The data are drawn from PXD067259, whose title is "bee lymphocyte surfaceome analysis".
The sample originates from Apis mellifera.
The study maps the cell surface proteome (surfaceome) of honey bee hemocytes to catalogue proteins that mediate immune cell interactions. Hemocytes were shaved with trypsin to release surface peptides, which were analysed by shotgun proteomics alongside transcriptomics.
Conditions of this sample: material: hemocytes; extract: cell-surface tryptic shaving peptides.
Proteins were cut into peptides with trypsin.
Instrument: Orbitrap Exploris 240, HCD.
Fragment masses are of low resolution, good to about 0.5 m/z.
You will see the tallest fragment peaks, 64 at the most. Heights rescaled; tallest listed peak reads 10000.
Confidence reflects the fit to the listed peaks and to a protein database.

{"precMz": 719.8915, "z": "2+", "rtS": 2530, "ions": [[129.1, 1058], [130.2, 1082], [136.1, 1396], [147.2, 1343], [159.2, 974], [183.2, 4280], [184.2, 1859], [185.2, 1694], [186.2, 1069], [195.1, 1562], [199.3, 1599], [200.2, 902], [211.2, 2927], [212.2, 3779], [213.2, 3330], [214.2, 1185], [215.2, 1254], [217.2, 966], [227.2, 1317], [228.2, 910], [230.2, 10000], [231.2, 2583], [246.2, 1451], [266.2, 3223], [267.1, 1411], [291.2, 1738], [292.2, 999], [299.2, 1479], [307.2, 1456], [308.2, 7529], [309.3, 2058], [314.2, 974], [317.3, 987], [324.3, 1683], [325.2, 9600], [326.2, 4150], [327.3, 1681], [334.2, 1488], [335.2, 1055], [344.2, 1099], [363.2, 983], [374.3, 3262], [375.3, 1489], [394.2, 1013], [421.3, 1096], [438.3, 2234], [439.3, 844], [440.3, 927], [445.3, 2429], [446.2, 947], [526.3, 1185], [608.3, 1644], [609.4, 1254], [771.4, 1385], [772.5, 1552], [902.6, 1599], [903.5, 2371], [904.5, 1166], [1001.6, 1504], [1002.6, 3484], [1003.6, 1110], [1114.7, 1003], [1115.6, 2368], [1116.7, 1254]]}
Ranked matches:
1. NPIIVMYYAGAVK (0.99)
PTMs: none; Chemical formula: C68H107N15O17S; Protein's organism: Apis mellifera; Precursor neutral mass: 1437.768 Da
Assignments: 129.1 [y1-H2O], 130.2 [y1-NH3], 136.1 [imm Y], 147.2 [y1], 195.1 [b2-NH3], 212.2 [b2], 246.2 [y2], 299.2 [y3-H2O], 307.2 [b3-H2O], 308.2 [b3-NH3], 317.3 [y3], 325.2 [b3], 374.3 [y4], 421.3 [b4-NH3], 438.3 [b4], 439.3 [b4 M+1], 445.3 [y5], 446.2 [y5 M+1], 608.3 [y6], 771.4 [y7], 902.6 [y8], 1001.6 [y9], 1114.7 [y10]